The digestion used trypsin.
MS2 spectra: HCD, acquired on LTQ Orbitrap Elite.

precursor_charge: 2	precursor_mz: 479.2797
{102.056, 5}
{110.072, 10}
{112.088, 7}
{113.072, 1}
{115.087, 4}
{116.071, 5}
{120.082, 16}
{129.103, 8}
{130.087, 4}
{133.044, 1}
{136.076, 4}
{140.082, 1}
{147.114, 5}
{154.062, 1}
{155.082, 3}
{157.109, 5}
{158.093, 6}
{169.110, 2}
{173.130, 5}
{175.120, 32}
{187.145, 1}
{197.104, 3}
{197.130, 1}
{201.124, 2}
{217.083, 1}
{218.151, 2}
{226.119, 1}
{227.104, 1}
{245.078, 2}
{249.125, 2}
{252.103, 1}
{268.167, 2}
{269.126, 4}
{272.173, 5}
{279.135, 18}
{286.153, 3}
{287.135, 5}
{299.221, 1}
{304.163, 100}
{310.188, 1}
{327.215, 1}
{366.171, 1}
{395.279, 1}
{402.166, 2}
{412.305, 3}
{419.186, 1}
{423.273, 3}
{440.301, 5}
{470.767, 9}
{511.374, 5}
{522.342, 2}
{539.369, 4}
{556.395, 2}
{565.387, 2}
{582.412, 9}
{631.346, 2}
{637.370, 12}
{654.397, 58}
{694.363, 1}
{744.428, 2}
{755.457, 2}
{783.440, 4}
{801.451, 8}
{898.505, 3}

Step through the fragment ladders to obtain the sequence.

The precursor m/z of 479.2797 at charge 2+ translates to a neutral mass of 956.545 Da.

Take water plus a proton (19.018) as the start and read the y series from the C-terminus:
y1 175.120: +156.102 = R
y2 304.163: +129.043 = E
y3 419.186: +115.023 = D
y5 631.346: +212.160 = a gap, perhaps L/I + V
y6 744.428: +113.082 = L/I
y7 801.451: +57.023 = G
Between the last y ion and the whole peptide (MH+): 156.10 = R

We read the b series from the N-terminus, starting from a proton (1.007):
b? 327.215: +326.208 = a gap that this step does not resolve
b? 440.301: +113.086 = L/I
b? 539.369: +99.068 = V
b? 654.397: +115.028 = D
b? 783.440: +129.043 = E
Whole peptide (MH+, less water) minus the last b ion: 156.10 = R

Peptide matched to the spectrum: RGLLVDER, computed mass 956.540 Da. These steps cannot tell L from I.

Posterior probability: 0.99
Peak assignments: {"y1": 175.12, "y2": 304.16, "y3": 419.19, "y5": 631.35, "y6": 744.43, "y7": 801.45, "b3": 327.22, "b4": 440.30, "b5": 539.37, "b6": 654.40, "b7": 783.44, "y1-H2O": 157.11, "y1-NH3": 158.09, "y2-H2O": 286.15, "y2-NH3": 287.14, "y3-NH3": 402.17, "b2-NH3": 197.10, "b3-NH3": 310.19, "b4-NH3": 423.27, "b5-NH3": 522.34, "b6-NH3": 637.37, "a3": 299.22, "a4": 412.31, "a5": 511.37, "precursor-NH3++": 470.77, "internal DE-CO": 217.08, "internal DE": 245.08, "immonium E": 102.06, "immonium R-NH3": 112.09}